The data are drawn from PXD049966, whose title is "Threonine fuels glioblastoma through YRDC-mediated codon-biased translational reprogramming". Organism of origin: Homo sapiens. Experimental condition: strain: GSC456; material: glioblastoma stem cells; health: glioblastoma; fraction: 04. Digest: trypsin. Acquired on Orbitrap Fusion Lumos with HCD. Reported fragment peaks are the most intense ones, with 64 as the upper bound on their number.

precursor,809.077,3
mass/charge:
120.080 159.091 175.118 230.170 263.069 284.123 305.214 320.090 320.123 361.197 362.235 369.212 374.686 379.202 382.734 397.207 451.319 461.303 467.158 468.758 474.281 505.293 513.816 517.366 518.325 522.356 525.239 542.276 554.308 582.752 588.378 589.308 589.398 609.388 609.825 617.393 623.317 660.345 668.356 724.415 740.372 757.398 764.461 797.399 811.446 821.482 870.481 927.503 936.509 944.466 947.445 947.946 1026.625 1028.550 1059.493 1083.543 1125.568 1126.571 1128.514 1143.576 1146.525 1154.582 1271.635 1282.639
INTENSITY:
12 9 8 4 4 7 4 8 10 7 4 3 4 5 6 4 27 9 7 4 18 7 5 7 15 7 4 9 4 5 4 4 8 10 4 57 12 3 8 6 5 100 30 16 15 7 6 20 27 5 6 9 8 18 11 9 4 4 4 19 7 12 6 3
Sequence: [+304.2071]-GVGVFGDM[+15.9949]AQDTGIPADIWR
Confidence: 99%
Modifications: a TMTpro tag on the N-terminus and oxidation on M8 | Formula: C101[13C]7H166N26[15N]2O33S | Monoisotopic mass: 2424.2068 Da | Explained intensity: 69% | Bond coverage: 19 of 19 | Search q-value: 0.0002 | Protein's organism: Homo sapiens | Measured neutral mass: 2424.209 Da | Order not fixed by the main ion series: none
What each peak is:
- 120.080: imm. F
- 159.091: imm. W
- 175.118: y1
- 263.069: DM[+15.9949] internal
- 284.123: PAD internal
- 305.214: intact tag
- 320.090: GDM[+15.9949] internal
- 320.123: FGD internal
- 361.197: y2
- 362.235: b1
- 369.212: TGIP internal
- 379.202: y6^2+
- 397.207: IPAD internal
- 461.303: b2
- 467.158: FGDM[+15.9949] internal
- 474.281: y3
- 518.325: b3
- 589.308: y4
- 589.398: a4
- 617.393: b4
- 660.345: y5
- 740.372: y6-17
- 757.398: y6
- 764.461: b5
- 821.482: b6
- 870.481: y7
- 927.503: y8
- 936.509: b7
- 1028.550: y9
- 1083.543: b8
- 1125.568: y10-18
- 1126.571: y10-18 iso1
- 1143.576: y10
- 1154.582: b9
- 1271.635: y11
- 1282.639: b10